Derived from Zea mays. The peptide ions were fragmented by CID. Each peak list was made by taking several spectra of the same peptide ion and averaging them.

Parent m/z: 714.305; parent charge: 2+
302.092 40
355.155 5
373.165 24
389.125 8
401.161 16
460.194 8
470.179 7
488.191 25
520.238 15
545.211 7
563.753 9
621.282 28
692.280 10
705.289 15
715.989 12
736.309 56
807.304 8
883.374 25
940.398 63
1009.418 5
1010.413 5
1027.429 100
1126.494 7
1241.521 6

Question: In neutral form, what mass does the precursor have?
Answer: A neutral mass of 1426.595 Da follows from (m/z − 1.00728) × 2.

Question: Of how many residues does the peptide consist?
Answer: The peptide has 14 residues.

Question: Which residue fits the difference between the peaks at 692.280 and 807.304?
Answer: The separation is 115.024, consistent with aspartate (D) at residue mass 115.027.

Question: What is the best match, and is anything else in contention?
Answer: GEDVSGFDTGNSSR (confidence 0.99)

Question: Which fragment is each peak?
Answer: [(520.238, "y5"), (621.282, "y6"), (736.309, "y7"), (883.374, "y8"), (940.398, "y9"), (1027.429, "y10"), (1126.494, "y11"), (563.753, "y11++"), (1241.521, "y12"), (302.092, "b3"), (401.161, "b4"), (488.191, "b5"), (545.211, "b6"), (692.280, "b7"), (807.304, "b8"), (1009.418, "y10-H2O"), (1010.413, "y10-NH3"), (470.179, "b5-H2O"), (373.165, "a4"), (460.194, "a5"), (705.289, "p-H2O++")]

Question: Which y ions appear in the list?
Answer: y5, y6, y7, y8, y9, y10, y11 and y12.

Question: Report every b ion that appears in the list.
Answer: b3, b4, b5, b6, b7 and b8.